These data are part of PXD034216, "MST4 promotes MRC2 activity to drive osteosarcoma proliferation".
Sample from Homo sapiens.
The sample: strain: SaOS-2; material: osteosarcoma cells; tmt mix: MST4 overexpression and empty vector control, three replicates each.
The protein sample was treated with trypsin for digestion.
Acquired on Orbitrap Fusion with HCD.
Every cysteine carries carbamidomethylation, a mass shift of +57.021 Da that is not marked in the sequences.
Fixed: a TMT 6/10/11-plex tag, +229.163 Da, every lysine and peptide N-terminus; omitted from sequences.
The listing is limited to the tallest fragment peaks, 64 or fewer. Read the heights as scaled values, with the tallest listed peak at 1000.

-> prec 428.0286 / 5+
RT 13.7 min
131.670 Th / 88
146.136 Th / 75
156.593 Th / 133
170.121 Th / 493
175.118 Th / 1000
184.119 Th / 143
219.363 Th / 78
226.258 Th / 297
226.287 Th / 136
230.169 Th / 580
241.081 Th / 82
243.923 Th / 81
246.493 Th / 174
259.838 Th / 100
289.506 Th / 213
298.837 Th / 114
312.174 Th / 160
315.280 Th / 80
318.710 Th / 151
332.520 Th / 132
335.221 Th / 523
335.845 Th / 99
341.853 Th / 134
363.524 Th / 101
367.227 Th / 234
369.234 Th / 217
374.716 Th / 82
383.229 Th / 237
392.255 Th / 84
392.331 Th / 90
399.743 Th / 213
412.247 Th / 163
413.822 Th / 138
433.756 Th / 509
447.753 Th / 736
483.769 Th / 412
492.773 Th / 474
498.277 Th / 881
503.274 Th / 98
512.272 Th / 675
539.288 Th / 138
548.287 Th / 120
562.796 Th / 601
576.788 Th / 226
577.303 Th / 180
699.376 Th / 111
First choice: HLREEEEEGEKHR
Confidence in the match: 0.99
Precursor mass error: -2.8 ppm
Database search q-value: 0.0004
Source protein: Coiled-coil domain-containing protein 12 (CCDC12, Q8WUD4)
Position in protein: 43-55
Organism: Homo sapiens
Measured neutral mass: 2135.107 Da
Fragment matches:
  175.118 y(1)
  312.174 y(2)
  156.593 y(2)^2
  335.221 y(3)^2
  399.743 y(4)^2
  492.773 y(6)^2
  367.227 b(1)
  184.119 b(1)^2
  318.710 b(3)^2
  383.229 b(4)^2
  447.753 b(5)^2
  298.837 b(5)^3
  512.272 b(6)^2
  341.853 b(6)^3
  576.788 b(7)^2
  483.769 y(6)-H2O^2
  548.287 y(7)-H2O^2
  374.716 b(4)-NH3^2
  503.274 b(6)-H2O^2
  230.169 whole tag